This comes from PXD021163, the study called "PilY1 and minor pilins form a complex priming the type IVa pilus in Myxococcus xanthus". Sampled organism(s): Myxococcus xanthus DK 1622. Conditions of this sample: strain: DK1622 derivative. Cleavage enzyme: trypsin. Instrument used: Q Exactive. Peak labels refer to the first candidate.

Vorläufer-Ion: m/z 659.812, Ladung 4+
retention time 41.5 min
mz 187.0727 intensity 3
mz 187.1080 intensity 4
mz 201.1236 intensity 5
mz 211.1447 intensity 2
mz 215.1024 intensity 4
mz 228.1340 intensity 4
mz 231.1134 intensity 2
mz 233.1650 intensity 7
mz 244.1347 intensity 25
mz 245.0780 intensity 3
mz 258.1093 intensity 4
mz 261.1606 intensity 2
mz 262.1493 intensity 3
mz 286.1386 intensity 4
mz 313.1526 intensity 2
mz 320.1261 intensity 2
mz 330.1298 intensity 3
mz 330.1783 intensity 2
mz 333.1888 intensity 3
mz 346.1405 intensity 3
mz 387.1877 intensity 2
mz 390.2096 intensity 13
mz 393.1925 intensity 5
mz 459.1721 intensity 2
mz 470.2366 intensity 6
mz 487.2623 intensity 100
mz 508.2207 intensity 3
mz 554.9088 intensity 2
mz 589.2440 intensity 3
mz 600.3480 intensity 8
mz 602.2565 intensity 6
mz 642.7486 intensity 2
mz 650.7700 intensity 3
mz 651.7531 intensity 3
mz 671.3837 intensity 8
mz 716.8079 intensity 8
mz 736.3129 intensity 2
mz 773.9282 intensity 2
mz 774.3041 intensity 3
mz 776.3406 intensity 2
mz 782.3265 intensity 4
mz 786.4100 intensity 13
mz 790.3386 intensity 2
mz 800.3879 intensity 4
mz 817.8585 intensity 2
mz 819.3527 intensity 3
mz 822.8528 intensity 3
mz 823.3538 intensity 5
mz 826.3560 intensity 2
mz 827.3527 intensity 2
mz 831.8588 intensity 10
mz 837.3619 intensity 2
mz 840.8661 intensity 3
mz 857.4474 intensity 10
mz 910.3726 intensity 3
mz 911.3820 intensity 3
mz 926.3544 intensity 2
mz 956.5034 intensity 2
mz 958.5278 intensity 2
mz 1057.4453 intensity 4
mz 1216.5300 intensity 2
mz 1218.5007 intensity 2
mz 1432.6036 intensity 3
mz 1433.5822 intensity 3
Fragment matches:
mz,ion
333.1888,y3+
390.2096,y4+
487.2623,y5+
244.1347,y5++
600.3480,y6+
671.3837,y7+
786.4100,y8+
857.4474,y9+
215.1024,b2+
330.1298,b3+
459.1721,b4+
1216.5300,b11+
1432.6036,b13+
716.8079,b13++
790.3386,b14++
840.8661,b15++
470.2366,y5-NH3+
826.3560,b8-H2O+
831.8588,b15-H2O++
187.1080,a2+
187.0727,int. EG
201.1236,int. TV
211.1447,int. IP
245.0780,int. DE
258.1093,int. ADA
286.1386,int. VAD
313.1526,int. PGSA
387.1877,int. TVAD
Putative peptide: VDDEGNTIKDETDFTVADAIPGSAR
Probability: 0.99
Other candidates: -
Observed mass: 2635.219 Da; Order taken from the database: V1-D2, G5-E11, T12-D13, S23-R25